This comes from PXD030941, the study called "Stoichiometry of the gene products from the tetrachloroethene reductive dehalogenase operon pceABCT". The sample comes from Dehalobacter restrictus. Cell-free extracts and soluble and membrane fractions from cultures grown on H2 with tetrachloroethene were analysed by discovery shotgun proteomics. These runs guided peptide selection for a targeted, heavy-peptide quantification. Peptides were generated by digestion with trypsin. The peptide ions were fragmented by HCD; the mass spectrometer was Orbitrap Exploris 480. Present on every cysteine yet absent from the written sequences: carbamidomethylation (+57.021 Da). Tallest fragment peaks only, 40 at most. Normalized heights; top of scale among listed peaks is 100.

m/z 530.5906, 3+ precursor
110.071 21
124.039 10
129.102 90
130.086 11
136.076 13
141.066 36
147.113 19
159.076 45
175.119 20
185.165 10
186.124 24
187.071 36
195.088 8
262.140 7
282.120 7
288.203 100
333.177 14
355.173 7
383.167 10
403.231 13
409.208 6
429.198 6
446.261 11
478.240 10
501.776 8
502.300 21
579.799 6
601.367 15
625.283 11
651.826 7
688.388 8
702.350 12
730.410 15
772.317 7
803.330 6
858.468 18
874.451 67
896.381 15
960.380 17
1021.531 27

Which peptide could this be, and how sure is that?
GETSGHYQEVVDIR - secure, 99%

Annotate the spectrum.
110.071: H immonium; 136.076: Y immonium; 159.076: a2; 175.119: y1; 187.071: b2; 195.088: internal GH; 282.120: internal SGH; 288.203: y2; 383.167: internal TSGH; 403.231: y3; 502.300: y4; 579.799: y9^2; 601.367: y5; 651.826: y11^2; 702.350: y12^2; 730.410: y6; 858.468: y7; 1021.531: y8